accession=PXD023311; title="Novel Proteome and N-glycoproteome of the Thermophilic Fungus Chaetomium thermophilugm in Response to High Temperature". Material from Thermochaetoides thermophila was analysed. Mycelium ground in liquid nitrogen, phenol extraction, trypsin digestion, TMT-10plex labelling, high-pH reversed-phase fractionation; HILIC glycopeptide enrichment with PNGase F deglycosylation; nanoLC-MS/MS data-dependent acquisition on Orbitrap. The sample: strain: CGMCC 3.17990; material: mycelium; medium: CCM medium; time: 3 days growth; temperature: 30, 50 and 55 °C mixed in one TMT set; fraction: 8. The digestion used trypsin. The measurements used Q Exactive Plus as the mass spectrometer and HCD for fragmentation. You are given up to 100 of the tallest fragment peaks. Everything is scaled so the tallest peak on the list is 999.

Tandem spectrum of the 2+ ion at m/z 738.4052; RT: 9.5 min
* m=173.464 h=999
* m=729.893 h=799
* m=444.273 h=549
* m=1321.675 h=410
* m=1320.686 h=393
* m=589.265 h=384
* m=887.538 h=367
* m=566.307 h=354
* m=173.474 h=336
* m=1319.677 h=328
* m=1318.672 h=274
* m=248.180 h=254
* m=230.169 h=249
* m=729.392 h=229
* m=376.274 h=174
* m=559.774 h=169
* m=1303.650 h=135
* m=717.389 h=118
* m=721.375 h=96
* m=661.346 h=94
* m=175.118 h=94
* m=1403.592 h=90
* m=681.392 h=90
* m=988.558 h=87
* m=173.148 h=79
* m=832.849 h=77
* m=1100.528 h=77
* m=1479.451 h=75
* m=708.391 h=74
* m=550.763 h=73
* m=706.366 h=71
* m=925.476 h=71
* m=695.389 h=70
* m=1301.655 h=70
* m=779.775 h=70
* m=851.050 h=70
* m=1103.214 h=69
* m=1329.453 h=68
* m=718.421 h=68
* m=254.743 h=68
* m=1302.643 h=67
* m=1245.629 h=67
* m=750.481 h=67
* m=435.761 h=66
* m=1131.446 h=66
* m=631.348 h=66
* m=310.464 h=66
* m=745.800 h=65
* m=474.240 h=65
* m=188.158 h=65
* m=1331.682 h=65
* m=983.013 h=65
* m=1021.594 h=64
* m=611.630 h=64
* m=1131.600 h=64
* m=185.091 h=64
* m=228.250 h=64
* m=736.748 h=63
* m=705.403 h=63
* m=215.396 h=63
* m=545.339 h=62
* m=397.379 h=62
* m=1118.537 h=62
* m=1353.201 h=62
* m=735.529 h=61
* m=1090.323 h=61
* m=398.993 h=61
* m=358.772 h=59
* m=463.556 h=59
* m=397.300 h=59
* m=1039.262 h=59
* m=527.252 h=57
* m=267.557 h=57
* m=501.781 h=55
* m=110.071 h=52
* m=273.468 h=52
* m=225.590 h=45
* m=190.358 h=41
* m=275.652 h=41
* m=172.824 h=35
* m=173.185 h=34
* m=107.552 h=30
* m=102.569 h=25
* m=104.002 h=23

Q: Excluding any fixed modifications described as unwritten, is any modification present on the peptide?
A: Yes. Modification list: a TMT 6/10/11-plex tag on the N-terminus and a TMT 6/10/11-plex tag on K8.

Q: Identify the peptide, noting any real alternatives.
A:
1. (+229.16)-DEDHAFRK(+229.16) (fairly high)

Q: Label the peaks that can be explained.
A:
mz,ion
110.071,Imm-H
230.169,tag ion
376.274,y1
435.761,y5-NH3²⁺
444.273,y5²⁺
474.240,b2
501.781,y6²⁺
550.763,b7²⁺
566.307,y7²⁺
589.265,b3
729.392,precursor-H2O²⁺
729.893,precursor-NH3²⁺
750.481,y4
887.538,y5
1100.528,b7
1131.600,y7

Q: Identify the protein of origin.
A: Small ribosomal subunit protein eS1 (RPS1, G0S7T8, Chaetomium thermophilum), residues 76 to 83.

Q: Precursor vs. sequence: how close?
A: Theoretical m/z 738.4040; mass error +1.6 ppm.

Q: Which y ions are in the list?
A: y1, y4, y5, y6 and y7.